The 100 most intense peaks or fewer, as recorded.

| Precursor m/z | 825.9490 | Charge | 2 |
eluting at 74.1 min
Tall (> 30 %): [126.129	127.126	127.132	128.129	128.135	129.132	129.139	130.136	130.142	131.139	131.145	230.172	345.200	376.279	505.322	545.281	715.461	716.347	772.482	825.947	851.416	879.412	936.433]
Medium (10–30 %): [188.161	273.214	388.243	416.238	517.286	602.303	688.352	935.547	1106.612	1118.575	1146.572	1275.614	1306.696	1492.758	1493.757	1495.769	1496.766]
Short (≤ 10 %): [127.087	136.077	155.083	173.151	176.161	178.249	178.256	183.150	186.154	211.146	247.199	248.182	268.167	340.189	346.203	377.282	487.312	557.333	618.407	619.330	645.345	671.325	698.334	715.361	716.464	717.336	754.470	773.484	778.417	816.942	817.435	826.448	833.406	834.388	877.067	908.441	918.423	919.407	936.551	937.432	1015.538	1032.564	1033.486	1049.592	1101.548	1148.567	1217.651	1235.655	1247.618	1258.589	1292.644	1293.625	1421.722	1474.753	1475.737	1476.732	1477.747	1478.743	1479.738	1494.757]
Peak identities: 126.129: reporter ion, 127.087: internal-GP-CO, 127.126: reporter ion, 127.132: reporter ion, 128.129: reporter ion, 128.135: reporter ion, 129.132: reporter ion, 129.139: reporter ion, 130.136: reporter ion, 130.142: reporter ion, 131.139: reporter ion, 131.145: reporter ion, 136.077: immonium Y, 155.083: internal-GP, 183.150: internal-PL-CO, 211.146: internal-PL, 230.172: cleaved tag, 268.167: internal-GPL, 340.189: internal-PLE, 345.200: b1, 346.203: b1 iso1, 376.279: y1, 377.282: y1 iso1, 388.243: a2, 416.238: b2, 487.312: y2-H2O, 505.322: y2, 517.286: a3, 545.281: b3, 602.303: b4, 618.407: y3, 688.352: a5, 698.334: b5-H2O, 715.461: y4, 716.347: b5, 716.464: y4 iso1, 754.470: y5-H2O, 772.482: y5, 773.484: y5 iso1, 816.942: precursor-H2O^2+, 817.435: precursor-NH3^2+, 825.947: precursor^2+, 826.448: precursor^2+ iso1, 851.416: a6, 879.412: b6, 908.441: a7, 918.423: b7-H2O, 919.407: b7-NH3, 935.547: y6, 936.433: b7, 936.551: y6 iso1, 937.432: b7 iso1, 1032.564: y7-NH3, 1033.486: b8, 1049.592: y7, 1106.612: y8, 1118.575: a9, 1146.572: b9, 1217.651: y9-H2O, 1235.655: y9, 1247.618: a10, 1258.589: b10-NH3, 1275.614: b10, 1306.696: y10
Proposed sequence: [TMT6plex]-DAQ[Deamidated]GNYGPLEK[TMT6plex] - 99%
Modified residues: a TMT 6/10/11-plex tag on the N-terminus, deamidation on Q3 and a TMT 6/10/11-plex tag on K11; Chemical formula: C67[13C]8H117N15[15N]2O24; Calculated monoisotopic mass: 1649.8666 Da; Precursor error: +10.2 ppm; Explained intensity: 88%; Cleavages seen: 10 of 10; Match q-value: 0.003; Organism: Desulfitobacterium hafniense; Measured neutral mass: 1649.883 Da; Order not shown by the fragments: none

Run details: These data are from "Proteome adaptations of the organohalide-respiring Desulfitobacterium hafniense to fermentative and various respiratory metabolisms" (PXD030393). Material from Desulfitobacterium hafniense DCB-2 was analysed. Experimental condition: strain: DCB-2; material: cells; extract: OFF-Gel peptide fraction; fraction: 01. Digestion enzyme: trypsin. Measured on Orbitrap Fusion Lumos (HCD).